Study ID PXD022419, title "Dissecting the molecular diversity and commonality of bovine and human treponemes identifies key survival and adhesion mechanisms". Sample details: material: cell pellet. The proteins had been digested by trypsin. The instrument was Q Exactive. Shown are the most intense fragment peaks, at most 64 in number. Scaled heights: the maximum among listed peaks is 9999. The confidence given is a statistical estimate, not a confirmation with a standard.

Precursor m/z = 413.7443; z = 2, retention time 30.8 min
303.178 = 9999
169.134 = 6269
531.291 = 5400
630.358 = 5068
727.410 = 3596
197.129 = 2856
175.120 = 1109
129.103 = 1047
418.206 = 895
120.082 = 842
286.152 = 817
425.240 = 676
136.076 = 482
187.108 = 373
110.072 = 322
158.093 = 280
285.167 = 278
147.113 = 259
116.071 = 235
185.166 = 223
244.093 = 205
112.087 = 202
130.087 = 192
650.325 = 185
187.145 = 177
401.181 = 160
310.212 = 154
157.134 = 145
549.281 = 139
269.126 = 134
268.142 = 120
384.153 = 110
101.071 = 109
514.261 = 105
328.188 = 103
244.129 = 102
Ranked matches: {"VPVLDQR": 0.99}
PTMs: none; Error: +3.9 ppm; Explained intensity: 88%; Bonds covered: 6 of 6; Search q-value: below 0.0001; Protein: CBS domain protein (FUT82_10770, A0A0B7H1T4); Protein positions: 35-41; Neutral mass: 825.474 Da
Marked peaks:
y2: 303.178
a2: 169.134
y4: 531.291
y5: 630.358
y6: 727.410
b2: 197.129
y1: 175.120
y3: 418.206
y2-17: 286.152
PVLD internal: 425.240
y1-17: 158.093
y2-18: 285.167
DQ internal: 244.093
immonium R-17: 112.087
y3-17: 401.181
PVL internal: 310.212
immonium Q: 101.071
y4-17: 514.261
VLD internal: 328.188